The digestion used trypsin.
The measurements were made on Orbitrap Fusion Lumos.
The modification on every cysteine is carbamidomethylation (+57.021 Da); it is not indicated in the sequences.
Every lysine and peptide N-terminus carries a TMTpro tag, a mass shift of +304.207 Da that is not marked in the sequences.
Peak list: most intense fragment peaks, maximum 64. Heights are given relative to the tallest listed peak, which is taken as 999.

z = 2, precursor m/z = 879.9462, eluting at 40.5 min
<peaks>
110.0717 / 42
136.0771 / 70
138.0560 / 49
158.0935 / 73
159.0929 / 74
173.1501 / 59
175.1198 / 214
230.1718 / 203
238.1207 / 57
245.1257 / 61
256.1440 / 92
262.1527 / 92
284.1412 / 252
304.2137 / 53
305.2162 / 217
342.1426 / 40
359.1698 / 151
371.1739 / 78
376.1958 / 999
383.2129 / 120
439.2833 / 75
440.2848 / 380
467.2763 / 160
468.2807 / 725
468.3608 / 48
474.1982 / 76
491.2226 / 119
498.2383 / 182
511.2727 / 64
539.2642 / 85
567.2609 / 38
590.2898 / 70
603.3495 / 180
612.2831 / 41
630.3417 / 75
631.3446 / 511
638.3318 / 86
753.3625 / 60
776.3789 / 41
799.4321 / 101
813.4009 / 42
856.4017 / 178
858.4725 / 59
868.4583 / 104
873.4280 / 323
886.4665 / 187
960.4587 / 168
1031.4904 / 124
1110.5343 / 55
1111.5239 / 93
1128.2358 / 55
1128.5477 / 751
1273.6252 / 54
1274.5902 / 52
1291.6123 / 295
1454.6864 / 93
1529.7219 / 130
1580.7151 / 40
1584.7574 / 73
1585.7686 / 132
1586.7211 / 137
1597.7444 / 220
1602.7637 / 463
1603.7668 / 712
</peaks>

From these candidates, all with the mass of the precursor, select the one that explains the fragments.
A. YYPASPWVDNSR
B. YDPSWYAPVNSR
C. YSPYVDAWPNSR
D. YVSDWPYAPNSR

Answer: A

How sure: 0.99
Labelled peaks: 376.1958 y3 | 1128.5477 y10 | 468.2807 b1 | 631.3446 b2 | 440.2848 a1 | 873.4280 y7 | 1291.6123 y11 | 284.1412 internal PW | 305.2162 whole tag | 175.1198 y1 | 886.4665 b5 | 498.2383 internal PWVD | 603.3495 a2 | 856.4017 y7-NH3 | 960.4587 y8 | 359.1698 y3-NH3 | 1031.4904 y9 | 491.2226 y4 | 868.4583 b5-H2O | 799.4321 b4 | 1111.5239 y10-NH3 | 256.1440 internal PW-CO | 262.1527 y2 | 638.3318 internal PASPWV | 539.2642 internal PASPW | 371.1739 internal SPW | 474.1982 y4-NH3 | 159.0929 imm W | 158.0935 y1-NH3 | 136.0771 imm Y | 590.2898 y5 | 245.1257 y2-NH3 | 858.4725 a5 | 1110.5343 y10-H2O | 1274.5902 y11-NH3 | 612.2831 internal PWVDN | 776.3789 y6